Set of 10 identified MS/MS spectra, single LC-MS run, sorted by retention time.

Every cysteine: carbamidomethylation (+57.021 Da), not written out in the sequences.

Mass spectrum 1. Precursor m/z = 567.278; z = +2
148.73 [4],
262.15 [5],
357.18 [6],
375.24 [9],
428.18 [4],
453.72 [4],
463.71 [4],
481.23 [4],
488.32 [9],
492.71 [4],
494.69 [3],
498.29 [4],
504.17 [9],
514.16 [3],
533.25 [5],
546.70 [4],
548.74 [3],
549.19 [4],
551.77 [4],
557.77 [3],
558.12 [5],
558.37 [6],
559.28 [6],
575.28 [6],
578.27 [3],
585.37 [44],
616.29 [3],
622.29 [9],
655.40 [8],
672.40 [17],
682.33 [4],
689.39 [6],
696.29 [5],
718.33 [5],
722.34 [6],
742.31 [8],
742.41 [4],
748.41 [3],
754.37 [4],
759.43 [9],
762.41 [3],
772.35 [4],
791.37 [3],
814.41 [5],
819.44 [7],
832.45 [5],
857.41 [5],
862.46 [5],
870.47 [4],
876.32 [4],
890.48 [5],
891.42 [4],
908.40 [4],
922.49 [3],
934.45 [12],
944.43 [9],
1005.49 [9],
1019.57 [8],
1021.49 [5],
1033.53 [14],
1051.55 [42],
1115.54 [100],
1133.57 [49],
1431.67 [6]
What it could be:
- QADM(ox)SPILSR [99%]
PTMs: oxidation on M4 | Molecular formula: C46H80N14O17S | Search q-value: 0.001 | From protein: Actin-related protein 2/3 complex subunit 5 (PDIGIT_LOCUS6851, A0A9W4XUX1) | Residues: 91-100
Matched peaks:
m/z 262.15: y2
m/z 488.32: y4
m/z 549.19: b5
m/z 585.37: y5
m/z 672.40: y6
m/z 742.31: b7-NH3
m/z 819.44: y7
m/z 870.47: y8-CH4SO
m/z 1005.49: y9

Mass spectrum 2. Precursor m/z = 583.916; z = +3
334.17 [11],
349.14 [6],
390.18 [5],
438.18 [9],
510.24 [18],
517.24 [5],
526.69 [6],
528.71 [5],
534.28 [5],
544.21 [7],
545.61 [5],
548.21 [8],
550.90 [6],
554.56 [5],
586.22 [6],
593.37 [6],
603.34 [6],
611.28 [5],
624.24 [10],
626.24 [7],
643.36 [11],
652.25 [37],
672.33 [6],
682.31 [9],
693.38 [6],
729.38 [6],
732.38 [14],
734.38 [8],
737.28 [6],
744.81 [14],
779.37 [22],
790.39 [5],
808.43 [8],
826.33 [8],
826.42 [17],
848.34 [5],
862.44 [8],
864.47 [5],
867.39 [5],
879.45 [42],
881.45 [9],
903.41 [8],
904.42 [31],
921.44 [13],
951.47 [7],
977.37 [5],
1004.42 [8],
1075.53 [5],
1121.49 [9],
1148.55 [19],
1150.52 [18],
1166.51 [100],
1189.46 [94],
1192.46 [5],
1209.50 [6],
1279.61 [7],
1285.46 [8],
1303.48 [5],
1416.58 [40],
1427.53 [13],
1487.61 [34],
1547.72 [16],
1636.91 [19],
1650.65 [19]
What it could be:
- VYAINPDESHDACMK [99%]
PTMs: only the fixed ones | Molecular formula: C73H112N20O26S2 | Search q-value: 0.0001 | From protein: 1,3-beta-glucanosyltransferase (PDIGIT_LOCUS12004, A0A9W4XPG9) | Residues: 90-104
Matched peaks:
m/z 334.17: b3
m/z 438.18: y3
m/z 550.90: y14³⁺
m/z 586.22: y10-H2O²⁺
m/z 624.24: y5
m/z 652.25: y11²⁺
m/z 848.34: y7
m/z 977.37: y8
m/z 1189.46: y10
m/z 1285.46: y11-H2O
m/z 1303.48: y11
m/z 1416.58: y12
m/z 1487.61: y13
m/z 1650.65: y14

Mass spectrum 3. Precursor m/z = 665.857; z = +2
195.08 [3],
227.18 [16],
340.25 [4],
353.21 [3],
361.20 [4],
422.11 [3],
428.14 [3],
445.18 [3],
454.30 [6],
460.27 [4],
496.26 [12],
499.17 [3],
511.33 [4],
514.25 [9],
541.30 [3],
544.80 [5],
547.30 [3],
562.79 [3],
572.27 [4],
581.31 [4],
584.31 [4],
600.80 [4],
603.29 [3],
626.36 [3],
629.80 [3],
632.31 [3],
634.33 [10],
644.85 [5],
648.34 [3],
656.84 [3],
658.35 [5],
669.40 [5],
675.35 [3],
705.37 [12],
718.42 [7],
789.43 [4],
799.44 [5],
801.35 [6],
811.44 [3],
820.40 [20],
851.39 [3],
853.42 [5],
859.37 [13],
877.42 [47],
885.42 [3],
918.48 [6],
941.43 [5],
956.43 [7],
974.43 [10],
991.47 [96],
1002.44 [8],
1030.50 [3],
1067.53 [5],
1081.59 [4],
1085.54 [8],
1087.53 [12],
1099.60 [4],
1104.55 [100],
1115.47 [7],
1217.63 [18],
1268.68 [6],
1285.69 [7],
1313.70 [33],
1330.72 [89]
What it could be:
- LLLNGDASSVDVK [99%]
PTMs: none | Molecular formula: C57H99N15O21 | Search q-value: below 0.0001 | From protein: Flavin-containing monooxygenase (PDIGIT_LOCUS897, A0A9W4U2Z8) | Residues: 482-494
Matched peaks:
m/z 227.18: b2
m/z 340.25: b3
m/z 361.20: y3
m/z 454.30: b4
m/z 460.27: y4
m/z 511.33: b5
m/z 547.30: y5
m/z 600.80: y12-NH3²⁺
m/z 626.36: b6
m/z 634.33: y6
m/z 656.84: precursor-H2O²⁺
m/z 705.37: y7
m/z 820.40: y8
m/z 853.42: b9-H2O
m/z 877.42: y9
m/z 974.43: y10-NH3
m/z 991.47: y10
m/z 1067.53: b11-H2O
m/z 1085.54: b11
m/z 1087.53: y11-NH3
m/z 1104.55: y11
m/z 1217.63: y12
m/z 1330.72: precursor

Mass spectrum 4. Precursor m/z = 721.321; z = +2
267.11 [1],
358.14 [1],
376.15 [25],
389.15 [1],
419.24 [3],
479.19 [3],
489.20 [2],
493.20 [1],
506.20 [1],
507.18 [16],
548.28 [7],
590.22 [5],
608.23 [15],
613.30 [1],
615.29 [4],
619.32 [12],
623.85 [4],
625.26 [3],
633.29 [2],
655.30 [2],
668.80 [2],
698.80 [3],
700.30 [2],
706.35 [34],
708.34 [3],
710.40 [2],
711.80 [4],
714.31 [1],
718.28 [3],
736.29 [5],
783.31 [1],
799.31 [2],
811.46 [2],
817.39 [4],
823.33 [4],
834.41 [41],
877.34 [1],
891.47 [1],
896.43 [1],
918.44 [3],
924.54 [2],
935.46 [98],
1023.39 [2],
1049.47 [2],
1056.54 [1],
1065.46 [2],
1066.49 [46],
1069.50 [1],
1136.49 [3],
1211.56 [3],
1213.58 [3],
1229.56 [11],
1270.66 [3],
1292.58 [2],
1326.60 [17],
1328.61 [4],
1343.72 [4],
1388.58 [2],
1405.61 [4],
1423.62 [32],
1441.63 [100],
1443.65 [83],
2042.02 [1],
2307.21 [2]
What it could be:
- DPYMTQSAELMR [99%]
PTMs: none | Molecular formula: C60H96N16O21S2 | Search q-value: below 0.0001 | From protein: Rieske domain-containing protein (PDIGIT_LOCUS1594, A0A9W4U4B5) | Residues: 544-555
Matched peaks:
m/z 358.14: b3-H2O
m/z 376.15: b3
m/z 419.24: y3
m/z 479.19: a4
m/z 507.18: b4
m/z 548.28: y4
m/z 590.22: b5-H2O
m/z 608.23: b5
m/z 615.29: y10²⁺
m/z 619.32: y5
m/z 655.30: y11-NH3²⁺
m/z 706.35: y6
m/z 718.28: b6-H2O
m/z 736.29: b6
m/z 817.39: y7-NH3
m/z 823.33: b7
m/z 834.41: y7
m/z 877.34: b8-NH3
m/z 918.44: y8-NH3
m/z 935.46: y8
m/z 1023.39: b9
m/z 1049.47: y9-NH3
m/z 1066.49: y9
m/z 1136.49: b10
m/z 1211.56: y10-H2O
m/z 1229.56: y10
m/z 1326.60: y11
m/z 1441.63: precursor

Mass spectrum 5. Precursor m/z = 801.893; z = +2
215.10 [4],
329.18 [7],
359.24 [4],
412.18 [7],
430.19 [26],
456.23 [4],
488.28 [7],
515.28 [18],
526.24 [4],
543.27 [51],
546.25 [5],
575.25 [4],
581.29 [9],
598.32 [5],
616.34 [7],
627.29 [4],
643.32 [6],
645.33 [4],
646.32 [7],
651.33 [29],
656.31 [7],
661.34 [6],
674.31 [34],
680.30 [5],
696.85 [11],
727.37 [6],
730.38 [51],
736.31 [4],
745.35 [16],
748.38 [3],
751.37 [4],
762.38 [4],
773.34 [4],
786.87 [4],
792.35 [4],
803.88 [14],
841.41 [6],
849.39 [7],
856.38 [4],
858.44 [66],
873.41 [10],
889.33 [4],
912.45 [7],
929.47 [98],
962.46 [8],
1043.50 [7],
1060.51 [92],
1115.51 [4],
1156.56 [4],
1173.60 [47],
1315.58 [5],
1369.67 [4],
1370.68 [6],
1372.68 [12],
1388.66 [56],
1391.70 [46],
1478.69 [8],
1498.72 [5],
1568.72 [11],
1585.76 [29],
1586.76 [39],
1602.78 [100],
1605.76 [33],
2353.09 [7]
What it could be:
- DVSQLMAQNQEALR [99%]
PTMs: none | Molecular formula: C65H111N21O24S | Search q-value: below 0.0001 | From protein: Nucleoprotein TPR/MLP1 domain-containing protein (PDIGIT_LOCUS3805, A0A9W4U7B5) | Residues: 574-587
Matched peaks:
m/z 215.10: b2
m/z 329.18: int SQL
m/z 359.24: y3
m/z 412.18: b4-H2O
m/z 430.19: b4
m/z 456.23: y8-H2O²⁺
m/z 488.28: y4
m/z 515.28: a5
m/z 543.27: b5
m/z 616.34: y5
m/z 646.32: a6
m/z 651.33: y11²⁺
m/z 656.31: b6-H2O
m/z 674.31: b6
m/z 730.38: y6
m/z 745.35: b7
m/z 841.41: y7-NH3
m/z 856.38: b8-NH3
m/z 858.44: y7
m/z 873.41: b8
m/z 912.45: y8-NH3
m/z 929.47: y8
m/z 1060.51: y9
m/z 1115.51: b10
m/z 1156.56: y10-NH3
m/z 1173.60: y10
m/z 1315.58: b12
m/z 1370.68: y12-H2O
m/z 1602.78: precursor

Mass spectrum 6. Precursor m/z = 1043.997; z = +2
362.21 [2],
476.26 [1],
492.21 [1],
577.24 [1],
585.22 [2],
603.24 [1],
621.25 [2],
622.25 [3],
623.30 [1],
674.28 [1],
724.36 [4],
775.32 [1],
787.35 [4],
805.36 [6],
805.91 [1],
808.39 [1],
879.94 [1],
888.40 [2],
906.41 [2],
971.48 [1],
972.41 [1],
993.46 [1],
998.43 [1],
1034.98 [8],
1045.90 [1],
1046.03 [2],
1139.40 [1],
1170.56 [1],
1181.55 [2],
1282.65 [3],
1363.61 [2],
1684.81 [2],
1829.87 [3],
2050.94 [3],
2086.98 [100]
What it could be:
- EQFSEALTTENITNFSQK [90%]
PTMs: none | Molecular formula: C90H139N23O34 | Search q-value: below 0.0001 | From protein: J domain-containing protein (PDIGIT_LOCUS3826, A0A9W4U7C7) | Residues: 126-143
Matched peaks:
m/z 492.21: b4
m/z 603.24: b5-H2O
m/z 621.25: b5
m/z 623.30: y5
m/z 674.28: b6-H2O
m/z 724.36: y6
m/z 787.35: b7-H2O
m/z 805.36: b7
m/z 888.40: b8-H2O
m/z 906.41: b8
m/z 1034.98: precursor-H2O²⁺
m/z 1181.55: y10
m/z 1282.65: y11
m/z 1363.61: b12
m/z 1829.87: y16
m/z 2086.98: precursor

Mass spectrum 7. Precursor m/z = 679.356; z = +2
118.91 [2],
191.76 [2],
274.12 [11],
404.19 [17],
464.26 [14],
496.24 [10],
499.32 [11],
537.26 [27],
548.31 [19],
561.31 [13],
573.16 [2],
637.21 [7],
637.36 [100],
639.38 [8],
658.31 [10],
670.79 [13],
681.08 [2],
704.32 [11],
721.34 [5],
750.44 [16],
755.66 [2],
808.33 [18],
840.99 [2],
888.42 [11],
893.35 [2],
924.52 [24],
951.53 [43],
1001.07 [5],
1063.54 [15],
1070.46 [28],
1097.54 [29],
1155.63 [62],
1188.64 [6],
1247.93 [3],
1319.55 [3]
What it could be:
- TTGFSNIVSYLR [90%]
PTMs: none | Molecular formula: C61H96N16O19 | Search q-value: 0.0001 | From protein: Mitochondrial import receptor subunit (PDIGIT_LOCUS8806, A0A9W4XSA5) | Residues: 63-74
Matched peaks:
m/z 637.36: y5
m/z 704.32: b7-NH3
m/z 721.34: b7
m/z 750.44: y6
m/z 951.53: y8
m/z 1155.63: y10

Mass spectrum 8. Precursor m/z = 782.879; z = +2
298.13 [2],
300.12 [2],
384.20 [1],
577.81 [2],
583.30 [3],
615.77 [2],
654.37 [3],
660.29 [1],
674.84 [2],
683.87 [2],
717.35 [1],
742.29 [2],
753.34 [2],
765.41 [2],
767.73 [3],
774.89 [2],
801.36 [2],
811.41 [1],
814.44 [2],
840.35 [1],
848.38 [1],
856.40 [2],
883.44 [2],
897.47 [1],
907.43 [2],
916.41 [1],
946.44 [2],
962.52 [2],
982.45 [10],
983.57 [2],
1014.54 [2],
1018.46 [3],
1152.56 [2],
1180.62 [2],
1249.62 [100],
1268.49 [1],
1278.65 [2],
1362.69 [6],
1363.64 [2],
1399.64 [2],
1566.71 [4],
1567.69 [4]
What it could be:
- SDIPGLGDVCVFTGK [90%]
PTMs: only the fixed ones | Molecular formula: C68H109N17O23S | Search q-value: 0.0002 | From protein: Uncharacterized protein (PDIGIT_LOCUS1195, A0A9W4U4U8) | Residues: 230-244
Matched peaks:
m/z 298.13: b3-H2O
m/z 583.30: b6
m/z 907.43: y8-H2O
m/z 982.45: y9
m/z 1152.56: y11
m/z 1249.62: y12
m/z 1362.69: y13

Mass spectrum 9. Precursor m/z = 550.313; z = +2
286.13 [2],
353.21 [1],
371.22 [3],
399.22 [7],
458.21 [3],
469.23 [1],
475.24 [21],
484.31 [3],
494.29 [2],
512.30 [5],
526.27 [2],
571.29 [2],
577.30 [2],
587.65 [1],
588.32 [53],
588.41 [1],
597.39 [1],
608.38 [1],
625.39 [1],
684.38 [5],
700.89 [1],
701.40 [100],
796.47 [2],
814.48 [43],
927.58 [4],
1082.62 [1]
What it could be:
- GDLLLLWNR [99%]
PTMs: none | Molecular formula: C51H82N14O13 | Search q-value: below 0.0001 | From protein: Signal peptidase complex catalytic subunit SEC11 (PDIGIT_LOCUS13635, A0A9W4XQF0) | Residues: 58-66
Matched peaks:
m/z 286.13: b3
m/z 399.22: b4
m/z 458.21: y3-NH3
m/z 475.24: y3
m/z 484.31: a5
m/z 494.29: b5-H2O
m/z 512.30: b5
m/z 571.29: y4-NH3
m/z 588.32: y4
m/z 597.39: a6
m/z 625.39: b6
m/z 684.38: y5-NH3
m/z 701.40: y5
m/z 814.48: y6

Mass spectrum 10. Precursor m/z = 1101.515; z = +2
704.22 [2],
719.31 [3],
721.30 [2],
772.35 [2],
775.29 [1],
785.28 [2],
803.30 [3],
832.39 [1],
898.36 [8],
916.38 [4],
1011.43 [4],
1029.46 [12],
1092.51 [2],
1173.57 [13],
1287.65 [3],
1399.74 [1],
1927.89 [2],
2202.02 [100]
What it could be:
- EQCGNDVLLPIMITCDPAR [90%]
PTMs: only the fixed ones | Molecular formula: C91H152N26O31S3 | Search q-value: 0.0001 | From protein: Uncharacterized protein (PDIGIT_LOCUS10835, A0A9W4UKM6) | Residues: 181-199
Matched peaks:
m/z 704.22: b6
m/z 719.31: y6
m/z 785.28: b7-H2O
m/z 803.30: b7
m/z 832.39: y7
m/z 898.36: b8-H2O
m/z 916.38: b8
m/z 1029.46: b9
m/z 1092.51: precursor-H2O²⁺
m/z 1173.57: y10
m/z 1399.74: y12
m/z 1927.89: y17-NH3
m/z 2202.02: precursor

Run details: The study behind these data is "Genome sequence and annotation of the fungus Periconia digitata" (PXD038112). The origin of the sample is Periconia digitata. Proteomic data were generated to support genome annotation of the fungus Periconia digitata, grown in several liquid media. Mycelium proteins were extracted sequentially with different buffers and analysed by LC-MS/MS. Recorded for this sample: strain: Y3 (CNCM I-4278); material: mycelium. The digestion used trypsin. The mass spectrometer was timsTOF Pro.